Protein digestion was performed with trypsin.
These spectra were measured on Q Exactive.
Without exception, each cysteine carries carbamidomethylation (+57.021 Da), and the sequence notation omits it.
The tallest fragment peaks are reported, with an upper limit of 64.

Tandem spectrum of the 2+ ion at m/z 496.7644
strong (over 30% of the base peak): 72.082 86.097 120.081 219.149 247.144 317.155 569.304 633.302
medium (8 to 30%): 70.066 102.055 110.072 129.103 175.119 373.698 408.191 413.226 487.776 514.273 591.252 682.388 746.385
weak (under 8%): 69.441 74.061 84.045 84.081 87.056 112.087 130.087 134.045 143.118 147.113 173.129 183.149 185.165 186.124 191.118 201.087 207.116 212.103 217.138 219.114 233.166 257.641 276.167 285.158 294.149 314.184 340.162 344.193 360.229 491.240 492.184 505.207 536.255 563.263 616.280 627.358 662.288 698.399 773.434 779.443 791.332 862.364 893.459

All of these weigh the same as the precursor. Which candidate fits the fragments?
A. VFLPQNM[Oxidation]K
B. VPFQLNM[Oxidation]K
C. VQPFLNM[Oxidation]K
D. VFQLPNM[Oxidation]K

Chosen: A (VFLPQNM[Oxidation]K). Matched b and y fragment ions: 11 for A, 5 for B, 4 for C and 7 for D.

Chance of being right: 99%
Fragment matches: 147.113 (y1) | 294.149 (y2) | 408.191 (y3) | 536.255 (y4) | 633.302 (y5) | 317.155 (y5++) | 746.385 (y6) | 373.698 (y6++) | 893.459 (y7) | 247.144 (b2) | 360.229 (b3) | 129.103 (y1-H2O) | 130.087 (y1-NH3) | 344.193 (y3-CH4SO) | 569.304 (y5-CH4SO) | 616.280 (y5-NH3) | 285.158 (y5-CH4SO++) | 682.388 (y6-CH4SO) | 219.149 (a2) | 340.162 (PQN internal) | 70.066 (imm(P)) | 72.082 (imm(V)) | 84.045 (imm(Q-NH3)) | 84.081 (imm(K-NH3)) | 86.097 (imm(L/I)) | 87.056 (imm(N)) | 120.081 (imm(F))